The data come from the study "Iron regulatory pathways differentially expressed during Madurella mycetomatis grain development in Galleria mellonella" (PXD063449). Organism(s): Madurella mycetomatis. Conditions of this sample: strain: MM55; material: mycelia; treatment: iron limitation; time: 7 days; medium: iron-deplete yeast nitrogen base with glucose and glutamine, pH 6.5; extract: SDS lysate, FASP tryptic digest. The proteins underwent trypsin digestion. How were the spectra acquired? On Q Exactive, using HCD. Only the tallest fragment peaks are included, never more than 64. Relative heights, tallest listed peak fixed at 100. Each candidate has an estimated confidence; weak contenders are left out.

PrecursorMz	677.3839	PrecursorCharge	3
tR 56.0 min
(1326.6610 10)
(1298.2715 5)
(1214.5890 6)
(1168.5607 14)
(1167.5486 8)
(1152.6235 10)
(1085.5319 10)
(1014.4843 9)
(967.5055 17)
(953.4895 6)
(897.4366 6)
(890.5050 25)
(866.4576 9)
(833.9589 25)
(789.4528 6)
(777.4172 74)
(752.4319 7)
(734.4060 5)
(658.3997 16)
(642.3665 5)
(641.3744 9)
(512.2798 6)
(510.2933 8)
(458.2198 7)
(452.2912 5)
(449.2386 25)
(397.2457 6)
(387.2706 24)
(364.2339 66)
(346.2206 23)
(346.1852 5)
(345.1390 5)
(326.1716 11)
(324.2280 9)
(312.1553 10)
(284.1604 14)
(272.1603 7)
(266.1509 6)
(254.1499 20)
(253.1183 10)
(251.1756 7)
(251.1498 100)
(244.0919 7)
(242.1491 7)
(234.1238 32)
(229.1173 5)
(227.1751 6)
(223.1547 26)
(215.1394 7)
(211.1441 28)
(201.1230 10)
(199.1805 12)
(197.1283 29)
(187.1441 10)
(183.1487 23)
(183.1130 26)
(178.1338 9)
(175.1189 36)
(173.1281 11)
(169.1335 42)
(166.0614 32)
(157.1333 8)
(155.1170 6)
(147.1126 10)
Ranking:
* IHLIPLLQAEEDRDLVR, probability 90%
Modifications: none
Chemical formula: C90H152N26O27
Calculated mass: 2029.1320 Da
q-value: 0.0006
Protein's organism: Madurella mycetomatis
Observed mass: 2029.130 Da
Order taken from the database: I1-H2, P5-D12, R13-D14, L15-V16
Ion assignments: 251.15 (b2) | 777.42 (y13++) | 364.23 (b3) | 175.12 (y1) | 211.14 (int(IP)) | 223.15 (a2) | 833.96 (y14++) | 890.51 (y15++) | 387.27 (y3) | 346.22 (b3-H2O) | 183.15 (int(IP-CO)) | 658.40 (y5) | 199.18 (int(LI-CO)) | 201.12 (int(DL-CO)) | 1326.66 (y11-NH3) | 1014.48 (y8-NH3) | 324.23 (int(LIP)) | 641.37 (y5-NH3) | 242.15 (int(LQ)) | 227.18 (int(LI)) | 229.12 (int(DL))